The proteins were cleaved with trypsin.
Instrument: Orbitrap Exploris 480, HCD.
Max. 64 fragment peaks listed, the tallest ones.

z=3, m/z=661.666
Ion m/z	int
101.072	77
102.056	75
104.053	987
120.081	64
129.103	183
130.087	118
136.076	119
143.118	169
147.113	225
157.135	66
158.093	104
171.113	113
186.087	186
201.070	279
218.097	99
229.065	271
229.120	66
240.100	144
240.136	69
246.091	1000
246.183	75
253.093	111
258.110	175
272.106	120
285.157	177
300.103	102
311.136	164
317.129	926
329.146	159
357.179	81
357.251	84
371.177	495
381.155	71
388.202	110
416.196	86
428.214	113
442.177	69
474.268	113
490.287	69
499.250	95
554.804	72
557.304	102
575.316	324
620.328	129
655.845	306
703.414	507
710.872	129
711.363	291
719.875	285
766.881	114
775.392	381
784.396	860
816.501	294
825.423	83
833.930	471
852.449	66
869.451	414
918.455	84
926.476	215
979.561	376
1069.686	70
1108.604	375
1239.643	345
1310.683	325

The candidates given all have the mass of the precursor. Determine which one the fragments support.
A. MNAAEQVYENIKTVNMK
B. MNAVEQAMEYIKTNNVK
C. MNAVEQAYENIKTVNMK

Selected: B, MNAVEQAMEYIKTNNVK. Counting the matched b and y ions gives 9 for A, 22 for B and 14 for C.

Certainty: near certain
Fragment ions: 147.11 = y1 | 246.18 = y2 | 474.27 = y4 | 575.32 = y5 | 703.41 = y6 | 816.50 = y7 | 979.56 = y8 | 490.29 = y8++ | 1108.60 = y9 | 554.80 = y9++ | 1239.64 = y10 | 620.33 = y10++ | 1310.68 = y11 | 655.85 = y11++ | 719.88 = y12++ | 784.40 = y13++ | 833.93 = y14++ | 869.45 = y15++ | 926.48 = y16++ | 246.09 = b2 | 317.13 = b3 | 416.20 = b4 | 129.10 = y1-H2O | 130.09 = y1-NH3 | 557.30 = y5-H2O | 710.87 = y12-H2O++ | 711.36 = y12-NH3++ | 775.39 = y13-H2O++ | 825.42 = y14-NH3++ | 229.07 = b2-NH3 | 300.10 = b3-NH3 | 218.10 = a2 | 388.20 = a4 | 143.12 = int(AV-CO) | 158.09 = int(NA-CO) | 171.11 = int(AV) | 186.09 = int(NA) | 229.12 = int(VE) | 240.10 = int(EQ-H2O) | 258.11 = int(EQ) | 285.16 = int(NAV) | 311.14 = int(EQA-H2O) | 329.15 = int(EQA) | 357.18 = int(VEQ) | 428.21 = int(AVEQ) | 101.07 = immonium Q | 102.06 = immonium E | 104.05 = immonium M | 136.08 = immonium Y